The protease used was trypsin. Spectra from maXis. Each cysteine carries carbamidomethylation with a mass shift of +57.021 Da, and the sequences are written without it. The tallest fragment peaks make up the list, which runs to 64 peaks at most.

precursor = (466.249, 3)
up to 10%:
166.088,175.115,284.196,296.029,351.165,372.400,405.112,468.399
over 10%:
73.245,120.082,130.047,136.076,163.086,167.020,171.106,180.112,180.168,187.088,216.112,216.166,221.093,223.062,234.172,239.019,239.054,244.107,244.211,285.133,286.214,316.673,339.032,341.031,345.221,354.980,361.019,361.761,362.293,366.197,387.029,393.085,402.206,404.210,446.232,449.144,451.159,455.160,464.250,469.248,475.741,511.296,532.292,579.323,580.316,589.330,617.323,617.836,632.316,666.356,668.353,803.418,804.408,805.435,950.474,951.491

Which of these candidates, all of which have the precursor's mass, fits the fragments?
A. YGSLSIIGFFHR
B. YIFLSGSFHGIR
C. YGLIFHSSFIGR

Answer: C
Totals of matched b and y ions: 1 for A, 1 for B and 10 for C.

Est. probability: 0.99
What each peak is:
666.356	y6
579.323	y5
136.076	imm. Y
532.292	y9^2
950.474	y8
580.316	y10-NH3^2
803.418	y7
120.082	imm. F
345.221	y3
475.741	y8^2
366.197	b6^2
402.206	y7^2
221.093	b2
284.196	GLI internal